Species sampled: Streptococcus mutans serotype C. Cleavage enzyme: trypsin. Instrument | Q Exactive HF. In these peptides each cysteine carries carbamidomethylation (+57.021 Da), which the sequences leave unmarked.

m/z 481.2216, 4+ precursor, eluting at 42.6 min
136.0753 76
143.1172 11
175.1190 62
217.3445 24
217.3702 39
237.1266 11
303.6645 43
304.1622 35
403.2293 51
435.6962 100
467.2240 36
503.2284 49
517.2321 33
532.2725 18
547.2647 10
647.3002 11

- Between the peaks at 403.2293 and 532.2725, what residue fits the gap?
  It works out to 129.0432, which fits glutamate (E) (residue mass 129.0426).

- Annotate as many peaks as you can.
  435.6962 = b7^2; 136.0753 = Y immonium; 175.1190 = y1; 403.2293 = y3; 304.1622 = y2; 517.2321 = b8^2; 532.2725 = y4; 647.3002 = y5; 547.2647 = b4

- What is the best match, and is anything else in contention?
  RFNEHADYLEDEVER
Estimated probability: 0.99

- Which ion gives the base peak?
  The peak at m/z 435.6962 is assigned to b7^2, which represents the first 7 residues (RFNEHAD), charge 2+.